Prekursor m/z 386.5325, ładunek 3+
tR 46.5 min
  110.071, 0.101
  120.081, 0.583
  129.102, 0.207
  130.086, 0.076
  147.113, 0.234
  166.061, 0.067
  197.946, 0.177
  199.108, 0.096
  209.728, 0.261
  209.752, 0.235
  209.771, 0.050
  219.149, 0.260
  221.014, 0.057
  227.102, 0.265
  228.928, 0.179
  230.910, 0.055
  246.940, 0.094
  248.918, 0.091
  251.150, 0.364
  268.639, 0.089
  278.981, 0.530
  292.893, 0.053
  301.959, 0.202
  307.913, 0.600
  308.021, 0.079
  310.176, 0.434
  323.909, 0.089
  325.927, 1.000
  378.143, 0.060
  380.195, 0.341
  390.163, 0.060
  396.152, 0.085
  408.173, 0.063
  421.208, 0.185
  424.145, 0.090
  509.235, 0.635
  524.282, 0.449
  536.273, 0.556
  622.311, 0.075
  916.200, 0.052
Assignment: IHEEIPEYK
Conf.: high, 99%
Mods: none; Elemental formula: C53H80N12O17; Theoretical neutral mass: 1156.5764 Da; Precursor error: -0.7 ppm; Explained intensity: 37%; Backbone bonds with an ion: 6 of 8; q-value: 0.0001; Neutral mass: 1156.576 Da
Explained peaks:
  110.071, 0.101 [immonium H]
  120.081, 0.583 [n/a]
  129.102, 0.207 [y1-H2O]
  130.086, 0.076 [y1-NH3]
  147.113, 0.234 [y1]
  166.061, 0.067 [n/a]
  197.946, 0.177 [n/a]
  199.108, 0.096 [n/a]
  209.728, 0.261 [n/a]
  209.752, 0.235 [n/a]
  209.771, 0.050 [n/a]
  219.149, 0.260 [n/a]
  221.014, 0.057 [n/a]
  227.102, 0.265 [n/a]
  228.928, 0.179 [n/a]
  230.910, 0.055 [n/a]
  246.940, 0.094 [n/a]
  248.918, 0.091 [n/a]
  251.150, 0.364 [b2]
  268.639, 0.089 [y4^2]
  278.981, 0.530 [n/a]
  292.893, 0.053 [n/a]
  301.959, 0.202 [n/a]
  307.913, 0.600 [n/a]
  308.021, 0.079 [n/a]
  310.176, 0.434 [y2]
  323.909, 0.089 [n/a]
  325.927, 1.000 [n/a]
  378.143, 0.060 [internal HEE-H2O]
  380.195, 0.341 [b3]
  390.163, 0.060 [internal PEY]
  396.152, 0.085 [internal HEE]
  408.173, 0.063 [n/a]
  421.208, 0.185 [y3-H2O]
  424.145, 0.090 [n/a]
  509.235, 0.635 [b4]
  524.282, 0.449 [n/a]
  536.273, 0.556 [y4]
  622.311, 0.075 [n/a]
  916.200, 0.052 [n/a]

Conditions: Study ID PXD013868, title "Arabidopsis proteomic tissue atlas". Sample organism: Arabidopsis thaliana. Atlas of the proteome and phosphoproteome of 30 tissues of Arabidopsis thaliana Col-0, with protein complex profiling by size-exclusion chromatography in leaf, flower and root, and a seed protein chase experiment with cycloheximide or MG132 over 8 to 24 h. Each sample was deeply fractionated offline, so runs are fractions of samples. Conditions of this sample: strain: Columbia-0; genotype: wild type. The enzyme used for digestion was trypsin. Instrument and fragmentation method: Q Exactive HF, HCD.